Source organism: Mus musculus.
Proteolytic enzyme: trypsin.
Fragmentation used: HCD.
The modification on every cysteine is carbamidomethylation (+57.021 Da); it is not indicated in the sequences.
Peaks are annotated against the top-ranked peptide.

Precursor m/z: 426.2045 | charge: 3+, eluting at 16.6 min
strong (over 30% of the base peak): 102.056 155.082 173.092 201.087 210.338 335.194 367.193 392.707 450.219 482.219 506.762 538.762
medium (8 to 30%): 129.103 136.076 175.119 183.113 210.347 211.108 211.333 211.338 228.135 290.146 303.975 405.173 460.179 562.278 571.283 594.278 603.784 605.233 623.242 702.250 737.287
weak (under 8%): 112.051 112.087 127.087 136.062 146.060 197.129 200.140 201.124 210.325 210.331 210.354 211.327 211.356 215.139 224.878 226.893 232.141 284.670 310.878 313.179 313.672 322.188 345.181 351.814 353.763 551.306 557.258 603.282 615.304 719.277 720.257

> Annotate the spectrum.
- y1 +R, 175.119
- y2 +G, 232.141
- y6(2+), 367.193
- y8(2+) +DD, 482.219
- y9(2+) +L, 538.762
- y10(2+) +E, 603.282
- b2 +AE, 201.087
- y5-NH3, 615.304
- y6-CH4SO(2+), 335.194
- y8-CH4SO(2+), 450.219
- y9-CH4SO(2+), 506.762
- y10-CH4SO(2+), 571.283
- y10-H2O(2+), 594.278
- a2, 173.092
- imm E, 102.056
- imm R-NH3, 112.087

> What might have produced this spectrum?
AELDDTPM(ox)RGR
Probability: 0.99

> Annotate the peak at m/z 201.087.
mz=201.087; ion=b2; description=the first 2 residues (AE), charge 1+

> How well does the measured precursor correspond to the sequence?
The m/z should be 426.2032 in theory, so the error is +3.1 ppm.